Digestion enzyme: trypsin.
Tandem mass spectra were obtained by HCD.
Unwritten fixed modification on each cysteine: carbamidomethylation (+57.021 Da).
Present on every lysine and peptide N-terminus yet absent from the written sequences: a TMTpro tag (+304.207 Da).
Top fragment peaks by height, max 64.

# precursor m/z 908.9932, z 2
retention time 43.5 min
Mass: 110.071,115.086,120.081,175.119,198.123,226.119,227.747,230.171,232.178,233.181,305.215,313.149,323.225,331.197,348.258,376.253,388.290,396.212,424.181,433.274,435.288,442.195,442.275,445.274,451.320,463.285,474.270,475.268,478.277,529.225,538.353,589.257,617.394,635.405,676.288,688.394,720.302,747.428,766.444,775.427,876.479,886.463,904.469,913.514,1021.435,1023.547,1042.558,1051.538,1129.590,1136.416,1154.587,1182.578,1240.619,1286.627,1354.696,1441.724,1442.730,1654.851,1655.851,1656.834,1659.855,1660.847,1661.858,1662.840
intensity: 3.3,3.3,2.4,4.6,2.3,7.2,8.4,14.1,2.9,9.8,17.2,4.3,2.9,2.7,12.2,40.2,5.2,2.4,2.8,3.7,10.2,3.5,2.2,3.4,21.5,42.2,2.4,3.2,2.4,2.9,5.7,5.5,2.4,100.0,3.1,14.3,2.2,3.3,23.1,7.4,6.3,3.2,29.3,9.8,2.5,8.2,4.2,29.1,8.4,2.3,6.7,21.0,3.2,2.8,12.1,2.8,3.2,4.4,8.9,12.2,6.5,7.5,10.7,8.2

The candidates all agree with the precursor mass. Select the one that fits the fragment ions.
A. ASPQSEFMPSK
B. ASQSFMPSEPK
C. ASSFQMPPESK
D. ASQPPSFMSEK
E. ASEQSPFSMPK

A: ASPQSEFMPSK.

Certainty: 0.99
Assigned peaks:
635.405	y3
463.285	b2
376.253	b1
904.469	b6
1051.538	b7
766.444	y4
451.320	y1
1182.578	b8
305.215	cleaved tag
688.394	b4
348.258	a1
1354.696	y9
435.288	a2
913.514	y5
1129.590	y7
1023.547	a7
775.427	b5
226.119	int PQ
1154.587	a8
876.479	a6
538.353	y2
589.257	int PQSEF
313.149	int SPQ
1042.558	y6
442.195	int PQSE
445.274	b2-H2O
747.428	a5
886.463	b6-H2O
1240.619	y8-NH3
1442.730	y10 isotope
1441.724	y10
120.081	immonium F
617.394	y3-H2O
198.123	int PQ-CO
720.302	int PQSEFM